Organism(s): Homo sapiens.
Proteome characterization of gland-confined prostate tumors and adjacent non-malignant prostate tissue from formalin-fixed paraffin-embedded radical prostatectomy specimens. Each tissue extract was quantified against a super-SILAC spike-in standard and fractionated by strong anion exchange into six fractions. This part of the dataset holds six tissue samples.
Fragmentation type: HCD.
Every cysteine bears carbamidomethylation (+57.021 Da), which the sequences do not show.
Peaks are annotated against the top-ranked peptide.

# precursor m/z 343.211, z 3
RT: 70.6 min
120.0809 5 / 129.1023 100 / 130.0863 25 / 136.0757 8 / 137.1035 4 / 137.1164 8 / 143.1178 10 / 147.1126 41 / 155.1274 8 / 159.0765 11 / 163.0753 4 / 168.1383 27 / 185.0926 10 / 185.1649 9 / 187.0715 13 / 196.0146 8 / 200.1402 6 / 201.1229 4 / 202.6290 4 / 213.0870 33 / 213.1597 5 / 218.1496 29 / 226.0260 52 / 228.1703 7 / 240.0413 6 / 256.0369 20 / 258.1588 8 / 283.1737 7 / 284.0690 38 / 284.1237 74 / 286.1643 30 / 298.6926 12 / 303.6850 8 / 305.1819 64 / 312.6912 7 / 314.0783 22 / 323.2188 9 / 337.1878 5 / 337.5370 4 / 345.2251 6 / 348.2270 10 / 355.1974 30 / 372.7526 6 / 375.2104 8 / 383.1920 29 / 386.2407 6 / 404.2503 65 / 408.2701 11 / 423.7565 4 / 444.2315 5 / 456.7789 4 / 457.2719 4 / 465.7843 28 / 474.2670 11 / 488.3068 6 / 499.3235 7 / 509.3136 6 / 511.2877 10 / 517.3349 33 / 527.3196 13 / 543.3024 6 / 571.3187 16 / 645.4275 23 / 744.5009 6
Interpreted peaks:
129.1023	y1-H2O
130.0863	y1-NH3
147.1126	y1
159.0765	internal SA
185.0926	a2
185.1649	internal IV-CO
187.0715	internal DA
200.1402	y2-H2O
201.1229	y2-NH3
202.6290	y4++
213.0870	b2
213.1597	internal IV
218.1496	y2
228.1703	internal VK
284.1237	b3
303.6850	b6-H2O++
305.1819	y3
312.6912	b6++
323.2188	y6++
337.5370	precursor-NH3+++
355.1974	a4
372.7526	y7++
383.1920	b4
386.2407	y4-H2O
404.2503	y4
408.2701	y8++
456.7789	y9-H2O++
457.2719	y9-NH3++
465.7843	y9++
499.3235	y5-H2O
511.2877	b5
517.3349	y5
645.4275	y6
744.5009	y7
What it could be:
- PDAVKIVSAK - 99%
PTMs: none
Formula: C46H82N12O14
Calculated monoisotopic mass: 1026.6073 Da
Matched intensity: 66%
Protein match: Dihydropyrimidinase-related protein 3 (DPYSL3, Q14195)
Protein positions: 414-423
Organism: Homo sapiens
Neutral mass: 1026.611 Da